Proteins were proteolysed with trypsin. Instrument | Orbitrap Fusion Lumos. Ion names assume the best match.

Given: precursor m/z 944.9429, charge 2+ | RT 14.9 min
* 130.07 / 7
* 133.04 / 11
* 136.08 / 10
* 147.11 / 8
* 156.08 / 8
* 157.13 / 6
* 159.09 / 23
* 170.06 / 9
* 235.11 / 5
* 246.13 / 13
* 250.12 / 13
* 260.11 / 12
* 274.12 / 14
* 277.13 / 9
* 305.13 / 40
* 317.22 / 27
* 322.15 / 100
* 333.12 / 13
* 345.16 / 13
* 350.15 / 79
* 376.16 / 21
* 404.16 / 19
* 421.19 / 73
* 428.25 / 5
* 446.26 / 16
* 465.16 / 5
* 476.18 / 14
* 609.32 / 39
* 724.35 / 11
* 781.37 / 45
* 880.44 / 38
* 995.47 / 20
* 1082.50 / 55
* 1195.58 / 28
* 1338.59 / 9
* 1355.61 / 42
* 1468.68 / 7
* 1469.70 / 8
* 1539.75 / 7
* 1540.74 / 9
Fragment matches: 147.11 = y1+ +K; 317.22 = y3+ +GI; 446.26 = y4+ +E; 609.32 = y5+ +Y; 724.35 = y6+ +D; 781.37 = y7+ +G; 880.44 = y8+ +V; 995.47 = y9+ +D; 1082.50 = y10+ +S; 1195.58 = y11+ +L; 1355.61 = y12+ +C(cam); 1468.68 = y13+ +I; 350.15 = b2+ +WY; 421.19 = b3+ +A; 428.25 = y4-H2O+; 1338.59 = y12-NH3+; 322.15 = a2+; 235.11 = YA internal; 246.13 = IC(cam)-CO internal; 274.12 = IC(cam) internal; 345.16 = AIC(cam) internal; 465.16 = GDYE internal; 476.18 = C(cam)LSD internal; 133.04 = immonium C(cam); 136.08 = immonium Y; 159.09 = immonium W; 1469.70 = y13+ isotope
Ranking:
- WYAIC(cam)LSDVGDYEGIK (prob. 99%)
Mods: carbamidomethylation on C5 | Formula: C86H125N19O27S | Share of listed intensity explained: 81% | Bond coverage: 13 of 15 | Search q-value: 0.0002 | Precursor neutral mass: 1887.871 Da | Stretches of unproven order: W1-Y2, G14-I15